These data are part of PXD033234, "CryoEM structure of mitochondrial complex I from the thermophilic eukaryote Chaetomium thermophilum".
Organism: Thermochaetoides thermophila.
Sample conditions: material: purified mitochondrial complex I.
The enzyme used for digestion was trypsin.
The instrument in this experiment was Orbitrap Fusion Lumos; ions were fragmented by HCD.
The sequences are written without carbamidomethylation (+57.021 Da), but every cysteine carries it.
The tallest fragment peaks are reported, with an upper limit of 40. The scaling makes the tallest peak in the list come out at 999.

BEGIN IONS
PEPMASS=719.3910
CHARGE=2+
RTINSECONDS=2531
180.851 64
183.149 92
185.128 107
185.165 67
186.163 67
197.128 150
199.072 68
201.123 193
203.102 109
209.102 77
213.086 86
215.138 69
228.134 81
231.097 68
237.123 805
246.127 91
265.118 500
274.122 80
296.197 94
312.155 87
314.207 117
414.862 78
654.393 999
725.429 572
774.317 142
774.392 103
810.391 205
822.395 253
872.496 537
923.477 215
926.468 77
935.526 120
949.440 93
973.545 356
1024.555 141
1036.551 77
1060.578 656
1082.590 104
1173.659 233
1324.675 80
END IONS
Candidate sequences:
  TYLSTFAPPITAR (confidence 0.99)
Error: +0.8 ppm | Cleavages seen: 6 of 12 | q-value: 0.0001 | From protein: 3-phytase (CTHT_0038500, G0S8L4) | Position in protein: 800-812 | Precursor neutral mass: 1436.767 Da | Stretches of unproven order: T1-Y2, P8-R13
Fragment annotation: 654.39 [y6], 725.43 [y7], 872.50 [y8], 973.55 [y9], 1060.58 [y10], 1173.66 [y11], 265.12 [b2], 237.12 [a2], 197.13 [internal IT-H2O], 201.12 [internal LS], 215.14 [internal IT]